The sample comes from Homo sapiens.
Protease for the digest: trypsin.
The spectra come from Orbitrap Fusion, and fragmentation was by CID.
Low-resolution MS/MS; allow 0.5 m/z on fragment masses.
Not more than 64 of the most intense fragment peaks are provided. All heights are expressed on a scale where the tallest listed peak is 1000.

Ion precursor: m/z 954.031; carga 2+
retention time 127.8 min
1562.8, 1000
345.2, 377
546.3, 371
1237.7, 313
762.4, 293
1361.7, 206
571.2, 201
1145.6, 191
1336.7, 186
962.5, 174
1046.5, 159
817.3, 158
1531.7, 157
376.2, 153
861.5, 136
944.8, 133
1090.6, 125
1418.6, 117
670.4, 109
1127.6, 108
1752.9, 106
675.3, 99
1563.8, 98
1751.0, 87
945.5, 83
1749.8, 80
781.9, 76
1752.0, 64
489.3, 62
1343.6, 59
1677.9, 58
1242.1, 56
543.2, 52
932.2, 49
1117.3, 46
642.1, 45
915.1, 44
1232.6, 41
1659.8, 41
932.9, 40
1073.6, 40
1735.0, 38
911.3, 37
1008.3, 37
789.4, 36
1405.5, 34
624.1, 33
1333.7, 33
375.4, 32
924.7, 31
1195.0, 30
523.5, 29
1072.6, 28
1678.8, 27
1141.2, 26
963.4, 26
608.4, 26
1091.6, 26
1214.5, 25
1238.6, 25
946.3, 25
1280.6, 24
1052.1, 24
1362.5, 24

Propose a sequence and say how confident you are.
[TMT6plex]-DPEVFQTVSEGLK[TMT6plex] - confident, 99%

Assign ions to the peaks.
b1 345.2
y1 376.2
y2 489.3
a3 543.2
y3 546.3
b3 571.2
b4 670.4
y4 675.3
y5 762.4
y12++ 781.9
a5 789.4
b5 817.3
y6 861.5
prec-H2O++ 944.8
y7 962.5
y7 13C 963.4
b7 1046.5
y8-H2O 1072.6
y8-NH3 1073.6
y8 1090.6
y8 13C 1091.6
b8-H2O 1127.6
b8 1145.6
b9 1232.6
y9 1237.7
y9 13C 1238.6
a10 1333.7
y10 1336.7
b10-H2O 1343.6
b10 1361.7
b10 13C 1362.5
b11 1418.6
b12 1531.7
y12 1562.8
y12 13C 1563.8

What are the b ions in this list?
b1, b3, b4, b5, b7, b8, b9, b10, b11 and b12.

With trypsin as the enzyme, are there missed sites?
It has none.